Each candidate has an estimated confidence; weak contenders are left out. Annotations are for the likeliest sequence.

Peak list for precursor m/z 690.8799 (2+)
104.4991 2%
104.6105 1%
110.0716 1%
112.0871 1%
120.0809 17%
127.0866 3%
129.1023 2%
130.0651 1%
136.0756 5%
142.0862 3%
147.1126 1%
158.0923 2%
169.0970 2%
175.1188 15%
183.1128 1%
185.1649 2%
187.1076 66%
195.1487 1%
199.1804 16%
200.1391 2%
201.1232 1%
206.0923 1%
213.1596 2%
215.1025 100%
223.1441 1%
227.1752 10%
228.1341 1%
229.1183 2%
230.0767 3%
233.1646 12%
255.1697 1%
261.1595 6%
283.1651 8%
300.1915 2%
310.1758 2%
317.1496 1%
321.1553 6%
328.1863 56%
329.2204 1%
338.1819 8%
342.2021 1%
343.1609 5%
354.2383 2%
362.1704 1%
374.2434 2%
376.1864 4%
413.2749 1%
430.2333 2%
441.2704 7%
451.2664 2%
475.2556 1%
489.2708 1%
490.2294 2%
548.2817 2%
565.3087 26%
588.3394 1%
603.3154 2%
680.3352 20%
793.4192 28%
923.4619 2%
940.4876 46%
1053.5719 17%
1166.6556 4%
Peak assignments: y1 +R 175.1188, y2 +Y 338.1819, y3 +I 451.2664, y4 +N 565.3087, y5 +D 680.3352, y6 +I 793.4192, y7 +F 940.4876, y8 +L 1053.5719, y9 +L 1166.6556, b2 +DV 215.1025, b3 +L 328.1863, b4 +L 441.2704, b5 +F 588.3394, y1-NH3 158.0923, y2-NH3 321.1553, y4-NH3 548.2817, y7-NH3 923.4619, b3-H2O 310.1758, a2 187.1076, a3 300.1915, a4 413.2749, internal VL-CO 185.1649, internal LL-CO 199.1804, internal NI-CO 200.1391, internal ID-CO 201.1232, internal VL 213.1596, internal LL 227.1752, internal NI 228.1341, internal ID 229.1183, internal DN 230.0767, internal LF-CO 233.1646, internal LF 261.1595, internal IDN 343.1609, internal LLF 374.2434, internal FID 376.1864, internal LFID 489.2708, internal FIDN 490.2294, imm R-NH3 112.0871, imm F 120.0809, imm Y 136.0756
Proposed peptide: DVLLFIDNIYR
Reliability: high
Also possible: nothing close
Chemical formula: C65H101N15O18; Calculated mass: 1379.7449 Da; Bond coverage: 9 of 10; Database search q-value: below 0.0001; From protein: ATP synthase subunit beta (atpD, B6EHG4); Location: 244-254; Species: Aliivibrio salmonicida; Measured neutral mass: 1379.745 Da

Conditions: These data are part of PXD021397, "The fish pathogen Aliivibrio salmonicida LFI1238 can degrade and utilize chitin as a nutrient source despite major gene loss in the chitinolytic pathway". Sample origin: Aliivibrio salmonicida LFI1238. Sample details: strain: LFI1238; medium: minimal medium with 1% beta-chitin as sole carbon source; time: mid-exponential phase. Digestion was done with trypsin. Fragmentation was carried out by HCD, with Q Exactive as the instrument.